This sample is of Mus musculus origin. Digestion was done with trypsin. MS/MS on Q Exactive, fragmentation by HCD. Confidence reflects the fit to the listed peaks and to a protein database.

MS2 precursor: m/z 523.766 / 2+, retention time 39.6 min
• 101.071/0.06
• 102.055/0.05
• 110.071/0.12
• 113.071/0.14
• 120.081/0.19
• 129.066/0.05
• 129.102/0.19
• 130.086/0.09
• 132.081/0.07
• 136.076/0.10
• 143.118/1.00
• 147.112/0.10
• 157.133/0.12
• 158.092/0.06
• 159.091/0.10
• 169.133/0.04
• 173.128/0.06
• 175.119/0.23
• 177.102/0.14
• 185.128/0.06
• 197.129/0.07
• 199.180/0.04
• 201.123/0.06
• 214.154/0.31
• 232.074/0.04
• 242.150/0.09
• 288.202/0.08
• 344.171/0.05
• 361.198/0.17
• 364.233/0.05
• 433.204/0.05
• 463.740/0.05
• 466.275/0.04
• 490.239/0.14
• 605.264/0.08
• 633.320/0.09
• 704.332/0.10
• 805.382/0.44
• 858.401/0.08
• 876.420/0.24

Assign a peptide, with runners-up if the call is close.
(+57.02)-LATVDEWR
Certainty: 0.85

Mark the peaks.
y1 175.119
y2 361.198
y3 490.239
y4 605.264
y5 704.332
y6 805.382
y7 876.420
b2 242.150
y1-17 158.092
y2-17 344.171
y7-18 858.401
a1 143.118
a2 214.154
int TV-28 173.128
int TV 201.123
Imm-E 102.055
Imm-W 159.091